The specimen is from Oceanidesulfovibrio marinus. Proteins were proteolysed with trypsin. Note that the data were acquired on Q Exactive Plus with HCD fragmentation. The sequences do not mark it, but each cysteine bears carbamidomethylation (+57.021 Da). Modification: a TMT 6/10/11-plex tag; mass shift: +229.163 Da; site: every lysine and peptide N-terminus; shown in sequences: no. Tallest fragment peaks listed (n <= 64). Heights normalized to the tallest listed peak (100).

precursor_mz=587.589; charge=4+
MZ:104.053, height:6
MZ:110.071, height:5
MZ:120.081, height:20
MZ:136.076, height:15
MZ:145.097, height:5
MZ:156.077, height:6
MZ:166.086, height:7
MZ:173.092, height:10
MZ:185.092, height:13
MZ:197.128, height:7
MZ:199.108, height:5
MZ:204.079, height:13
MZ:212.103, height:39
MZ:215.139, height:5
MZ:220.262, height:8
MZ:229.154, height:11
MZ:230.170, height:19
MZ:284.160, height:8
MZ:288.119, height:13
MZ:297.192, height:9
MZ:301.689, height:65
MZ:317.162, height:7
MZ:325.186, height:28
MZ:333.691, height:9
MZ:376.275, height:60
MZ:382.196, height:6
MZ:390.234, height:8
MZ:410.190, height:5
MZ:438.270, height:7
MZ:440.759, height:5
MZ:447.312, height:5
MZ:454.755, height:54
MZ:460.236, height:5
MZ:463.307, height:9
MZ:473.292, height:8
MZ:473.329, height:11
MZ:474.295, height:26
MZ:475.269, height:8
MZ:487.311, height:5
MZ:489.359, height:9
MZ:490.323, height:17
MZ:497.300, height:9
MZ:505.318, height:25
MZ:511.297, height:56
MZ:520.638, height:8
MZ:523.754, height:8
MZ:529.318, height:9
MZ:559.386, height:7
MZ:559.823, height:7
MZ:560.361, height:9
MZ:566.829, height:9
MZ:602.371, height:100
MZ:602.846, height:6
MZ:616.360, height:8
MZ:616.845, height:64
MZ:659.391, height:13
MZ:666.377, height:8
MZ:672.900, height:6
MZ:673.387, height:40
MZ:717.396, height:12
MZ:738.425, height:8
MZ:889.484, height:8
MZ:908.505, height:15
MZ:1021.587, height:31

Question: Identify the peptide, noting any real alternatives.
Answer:
- ALDHLEIPNIITADPEK (0.99)

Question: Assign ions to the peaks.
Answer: 602.37 y3; 301.69 y3(2+); 616.85 b9(2+); 376.28 y1; 511.30 b7(2+); 454.76 b6(2+); 673.39 b10(2+); 212.10 internal PN; 1021.59 b7; 325.19 internal IPN; 505.32 y2; 230.17 intact tag; 908.51 b6; 288.12 internal TAD; 717.40 y4; 173.09 internal TA; 333.69 b4(2+); 529.32 b3; 390.23 b5(2+); 889.48 y6; 666.38 b4; 559.82 b8(2+); 438.27 internal IPNI; 197.13 internal IT-18; 487.31 y2-18; 215.14 internal IT; 145.10 internal TA-28; 110.07 H immonium

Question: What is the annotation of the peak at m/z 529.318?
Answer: Identity of m/z 529.318: b3 - the first 3 residues (ALD), charge 1+.

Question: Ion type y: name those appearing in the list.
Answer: y1, y2, y3, y4 and y6.